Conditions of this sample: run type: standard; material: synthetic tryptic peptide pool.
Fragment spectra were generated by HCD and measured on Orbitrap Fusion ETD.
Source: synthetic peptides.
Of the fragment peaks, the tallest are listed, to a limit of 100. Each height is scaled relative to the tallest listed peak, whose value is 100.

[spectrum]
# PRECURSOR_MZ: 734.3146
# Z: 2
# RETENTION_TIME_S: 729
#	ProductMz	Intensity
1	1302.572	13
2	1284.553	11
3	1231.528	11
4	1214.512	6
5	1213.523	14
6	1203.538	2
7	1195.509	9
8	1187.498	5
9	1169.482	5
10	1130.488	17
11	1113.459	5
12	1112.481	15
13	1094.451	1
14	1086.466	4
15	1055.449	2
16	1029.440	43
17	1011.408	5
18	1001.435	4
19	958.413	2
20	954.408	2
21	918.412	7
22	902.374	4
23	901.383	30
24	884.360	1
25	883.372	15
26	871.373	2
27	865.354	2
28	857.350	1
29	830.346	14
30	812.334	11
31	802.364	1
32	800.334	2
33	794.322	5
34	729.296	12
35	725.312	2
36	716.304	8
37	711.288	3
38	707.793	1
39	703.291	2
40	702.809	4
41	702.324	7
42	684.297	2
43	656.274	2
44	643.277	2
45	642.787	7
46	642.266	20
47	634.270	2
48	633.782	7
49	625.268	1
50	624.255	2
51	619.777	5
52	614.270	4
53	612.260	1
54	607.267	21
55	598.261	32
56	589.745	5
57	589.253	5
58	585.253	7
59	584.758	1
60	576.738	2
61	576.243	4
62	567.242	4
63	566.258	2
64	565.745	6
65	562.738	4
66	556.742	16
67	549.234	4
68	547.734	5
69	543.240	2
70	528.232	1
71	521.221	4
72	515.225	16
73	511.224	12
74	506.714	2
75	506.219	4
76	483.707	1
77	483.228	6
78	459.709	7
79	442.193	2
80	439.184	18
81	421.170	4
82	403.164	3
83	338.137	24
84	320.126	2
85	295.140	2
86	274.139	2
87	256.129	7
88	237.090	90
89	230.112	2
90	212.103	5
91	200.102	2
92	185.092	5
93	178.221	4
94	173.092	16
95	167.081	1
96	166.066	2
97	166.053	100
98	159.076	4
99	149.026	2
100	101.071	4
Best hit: ASASGHMSTAQTTAM[Oxidation] (prob. 99%)
Formula: C56H94N18O24S2 | Precursor error: +1.1 ppm | Bond coverage: 13 of 14 | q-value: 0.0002 | Measured neutral mass: 1466.615 Da | Termini: one end was not made by the enzyme
Fragment annotation:
Q immonium 101.071
b2 159.076
y1 166.053
y2-CH4SO 173.092
int(AQ) 200.102
b3-H2O 212.103
b3 230.112
y2 237.090
y3-CH4SO 274.139
y3-H2O 320.126
y3 338.137
y4-H2O 421.170
y4 439.184
b10-H2O^2 442.193
a6 483.228
b11-H2O^2 506.219
b11-NH3^2 506.714
b6 511.224
b11^2 515.225
y10^2 547.734
y5-H2O 549.234
b12-H2O^2 556.742
b12^2 565.745
y5 567.242
y11^2 576.243
y11^2 isotope 576.738
b13-H2O^2 607.267
a7 614.270
b7-H2O 624.255
b7-H2O isotope 625.268
b7 642.266
b14-H2O^2 642.787
b14-NH3^2 643.277
b8-H2O 711.288
precursor-H2O^2 725.312
b8 729.296
b9-H2O 812.334
b9 830.346
b10-H2O 883.372
b10-H2O isotope 884.360
b10 901.383
b10 isotope 902.374
a11 1001.435
b11 1029.440
y10 1094.451
b12-H2O 1112.481
b12-NH3 1113.459
b12 1130.488
a13 1203.538
b13-H2O 1213.523
b13-NH3 1214.512
b13 1231.528
b14-H2O 1284.553
b14 1302.572